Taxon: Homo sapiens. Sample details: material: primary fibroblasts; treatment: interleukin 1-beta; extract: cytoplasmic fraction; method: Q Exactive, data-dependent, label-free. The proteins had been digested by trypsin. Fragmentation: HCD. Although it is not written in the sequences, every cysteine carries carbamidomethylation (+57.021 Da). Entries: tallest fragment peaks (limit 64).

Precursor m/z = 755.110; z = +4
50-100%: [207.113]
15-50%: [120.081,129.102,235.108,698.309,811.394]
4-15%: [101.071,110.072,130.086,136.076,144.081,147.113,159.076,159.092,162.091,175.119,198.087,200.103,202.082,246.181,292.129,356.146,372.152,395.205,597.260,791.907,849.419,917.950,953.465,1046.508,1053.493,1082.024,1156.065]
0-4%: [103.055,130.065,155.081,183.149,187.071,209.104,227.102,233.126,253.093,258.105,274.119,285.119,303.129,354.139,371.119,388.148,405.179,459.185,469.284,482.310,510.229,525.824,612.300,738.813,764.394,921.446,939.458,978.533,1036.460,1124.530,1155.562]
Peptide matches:
1. SFGSAQEFAWAHDSSEYAIRESNSIVK isolated at M+1	90%
Modified residues: none
Theoretical neutral mass: 3015.3999 Da
Protein match: Coatomer subunit beta' (COPB2, P35606)
Location: 387-413
Observed mass: 3016.411 Da (M+1 peak)
Assigned peaks:
  101.071 immonium Q
  110.072 immonium H
  120.081 immonium F
  129.102 y1-H2O+
  130.086 y1-NH3+
  136.076 immonium Y
  147.113 y1+
  159.076 int. SA
  159.092 immonium W
  200.103 int. AQ
  202.082 int. SN
  207.113 a2+
  209.104 int. AH
  235.108 b2+
  246.181 y2+
  253.093 int. HD
  274.119 b3-H2O+
  292.129 b3+
  405.179 int. QEF
  612.300 y16+++
  791.907 y14++
  849.419 y15++
  917.950 y16++
  953.465 y17++
  1046.508 y18++
  1082.024 y19++
  1155.562 y20++
  1156.065 y20++ isotope